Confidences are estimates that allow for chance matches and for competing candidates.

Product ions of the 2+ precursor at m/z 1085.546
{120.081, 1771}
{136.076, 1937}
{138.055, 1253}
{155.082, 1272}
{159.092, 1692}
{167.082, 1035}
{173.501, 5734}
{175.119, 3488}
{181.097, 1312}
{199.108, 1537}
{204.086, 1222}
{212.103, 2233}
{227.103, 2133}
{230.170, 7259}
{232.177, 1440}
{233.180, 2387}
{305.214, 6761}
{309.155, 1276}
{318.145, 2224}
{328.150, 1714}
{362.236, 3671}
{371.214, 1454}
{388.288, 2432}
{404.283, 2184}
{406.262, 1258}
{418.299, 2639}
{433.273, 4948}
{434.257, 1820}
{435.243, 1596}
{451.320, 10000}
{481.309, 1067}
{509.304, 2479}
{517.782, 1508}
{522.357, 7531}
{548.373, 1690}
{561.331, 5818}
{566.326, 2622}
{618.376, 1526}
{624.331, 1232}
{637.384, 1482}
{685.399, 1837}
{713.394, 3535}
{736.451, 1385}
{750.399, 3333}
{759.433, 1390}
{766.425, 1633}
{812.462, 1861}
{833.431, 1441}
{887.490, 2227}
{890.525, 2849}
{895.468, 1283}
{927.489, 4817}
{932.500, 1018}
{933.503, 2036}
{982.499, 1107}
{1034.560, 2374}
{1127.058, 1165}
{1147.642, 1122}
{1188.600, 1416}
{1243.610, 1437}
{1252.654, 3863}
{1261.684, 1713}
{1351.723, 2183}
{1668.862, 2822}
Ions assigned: 451.320 [y1] | 522.357 [y2] | 637.384 [y3] | 766.425 [y4] | 895.468 [y5] | 982.499 [y6] | 1243.610 [y8] | 362.236 [b1] | 509.304 [b2] | 566.326 [b3] | 713.394 [b4] | 812.462 [b5] | 927.489 [b6] | 1188.600 [b8] | 481.309 [a2] | 685.399 [a4] | 120.081 [F immonium] | 305.214 [cleaved tag]
Leading candidate: [+304.2071]-GFGFVDFNSEEDAK[+304.2071] (firm)
Modified residues: a TMTpro tag on the N-terminus and a TMTpro tag on K14; Calculated monoisotopic mass: 2169.0875 Da; Bonds covered: 12 of 13; Order not shown by the fragments: F7-N8
Apparently also in the isolation window: [+304.2071]-QQPTQFINPETPGYVGFANLPNQVHR (3+), giving 175.119 [y1] | 561.331 [b2] | 750.399 [y6] | 759.433 [b4] | 887.490 [b5] | 1034.560 [b6] | 1147.642 [b7] | 1252.654 [y11] | 1261.684 [b8] | 1351.723 [y12] | 1668.862 [y15]

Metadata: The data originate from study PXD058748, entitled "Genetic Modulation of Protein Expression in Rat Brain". This one is from Rattus norvegicus. Experimental condition: material: whole brain. The protease used was trypsin. The instrument was Orbitrap Fusion, and the fragmentation method was HCD.